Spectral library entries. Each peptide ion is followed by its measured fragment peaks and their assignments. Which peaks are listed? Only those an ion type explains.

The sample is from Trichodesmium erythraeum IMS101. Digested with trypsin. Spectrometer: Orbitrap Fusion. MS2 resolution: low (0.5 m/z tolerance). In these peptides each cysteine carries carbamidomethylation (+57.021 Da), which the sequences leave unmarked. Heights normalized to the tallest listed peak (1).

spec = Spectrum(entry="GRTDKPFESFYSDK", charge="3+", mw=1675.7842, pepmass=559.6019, masses=np.array([129.2, 136.1, 147.1, 197.1, 244.1, 262.1, 328.1, 331.1, 349.2, 430.2, 431.2, 466.2, 512.2, 583.3, 642.3, 659.3, 660.3, 746.3, 747.3, 875.3, 876.3, 1022.4, 1119.4]), heights=np.array([0.61, 0.37, 0.39, 0.15, 0.15, 0.34, 0.42, 0.16, 0.37, 1.00, 0.24, 0.13, 0.31, 0.20, 0.16, 0.55, 0.18, 0.70, 0.27, 0.52, 0.21, 0.30, 0.17]), assignment=["y1-H2O", "immonium Y", "y1", "b2-NH3", "y2-H2O", "y2", "b6^2", "y3-H2O", "y3", "b4", "b4 isotope", "b8^2", "y4", "b10^2", "y5-NH3", "y5", "y5 isotope", "y6", "y6 isotope", "y7", "y7 isotope", "y8", "y9"])
P(correct): 99%

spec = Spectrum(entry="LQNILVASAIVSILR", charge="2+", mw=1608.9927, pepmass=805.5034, masses=np.array([175.2, 225.1, 242.1, 271.1, 288.1, 328.2, 338.2, 339.2, 356.2, 357.1, 384.2, 441.2, 452.1, 469.3, 488.3, 554.3, 565.2, 569.3, 587.3, 700.5, 771.5, 772.4, 858.5, 859.5, 911.4, 929.5, 1028.5, 1141.7, 1142.7, 1254.8, 1368.8, 1369.8]), heights=np.array([0.08, 0.11, 0.53, 0.10, 0.08, 0.05, 0.08, 0.19, 0.75, 0.19, 0.06, 0.27, 0.10, 0.24, 0.09, 0.08, 0.10, 0.08, 0.15, 0.12, 0.23, 0.14, 0.42, 0.27, 0.05, 0.88, 0.79, 1.00, 0.85, 0.13, 0.35, 0.37]), assignment=["y1", "b2-NH3", "b2", "y2-NH3", "y2", "a3", "b3-H2O", "b3-NH3", "b3", "b3 isotope", "y3-NH3", "a4", "b4-NH3", "b4", "y4", "a5", "b5-NH3", "y5-H2O", "y5", "y6", "y7", "y7 isotope", "y8", "y8 isotope", "y9-H2O", "y9", "y10", "y11", "y11 isotope", "y12", "y13", "y13 isotope"])
P(correct): 99%